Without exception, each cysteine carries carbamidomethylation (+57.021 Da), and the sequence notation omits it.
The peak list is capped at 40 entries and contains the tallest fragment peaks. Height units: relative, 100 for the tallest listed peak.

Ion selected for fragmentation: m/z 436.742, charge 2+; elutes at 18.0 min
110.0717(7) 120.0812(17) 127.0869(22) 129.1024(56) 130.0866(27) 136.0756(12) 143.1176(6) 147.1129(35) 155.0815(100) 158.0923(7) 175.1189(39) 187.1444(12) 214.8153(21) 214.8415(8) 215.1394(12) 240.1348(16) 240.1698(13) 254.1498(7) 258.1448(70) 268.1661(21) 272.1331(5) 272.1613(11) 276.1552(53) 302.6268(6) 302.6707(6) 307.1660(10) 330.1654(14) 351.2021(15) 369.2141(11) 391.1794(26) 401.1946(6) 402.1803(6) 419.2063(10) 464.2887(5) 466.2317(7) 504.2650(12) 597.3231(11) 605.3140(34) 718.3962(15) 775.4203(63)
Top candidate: PGITIDEK, 0.99
Molecular formula: C38H65N9O14
Bond coverage: 7 of 7
From protein: Dihydrolipoyl dehydrogenase (LOC100823154, I1HF32)
Residues: 188-195
Taxon: Brachypodium distachyon
Observed mass: 871.469 Da
Specificity: one end was not made by the enzyme
Order not fixed by the main ion series: none
Annotated peaks:
| m/z | ion |
|---|---|
| 127.09 | a2+ |
| 129.10 | y1-H2O+ |
| 130.09 | y1-NH3+ |
| 147.11 | y1+ |
| 155.08 | b2+ |
| 187.14 | int IT-CO |
| 215.14 | int IT |
| 240.17 | a3+ |
| 254.15 | int GIT-H2O |
| 258.14 | y2-H2O+ |
| 268.17 | b3+ |
| 272.16 | int GIT |
| 276.16 | y2+ |
| 330.17 | int TID |
| 351.20 | b4-H2O+ |
| 369.21 | b4+ |
| 391.18 | y3+ |
| 464.29 | b5-H2O+ |
| 504.27 | y4+ |
| 597.32 | b6+ |
| 605.31 | y5+ |
| 718.40 | y6+ |
| 775.42 | y7+ |

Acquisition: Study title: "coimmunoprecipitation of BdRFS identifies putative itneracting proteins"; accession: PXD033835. The material is from Brachypodium distachyon. Recorded for this sample: material: leaf; health: healthy; extract: co-immunoprecipitation eluate, in-gel trypsin digest. Proteins were subjected to digestion with trypsin. Fragmentation by HCD; spectra measured on Q Exactive HF.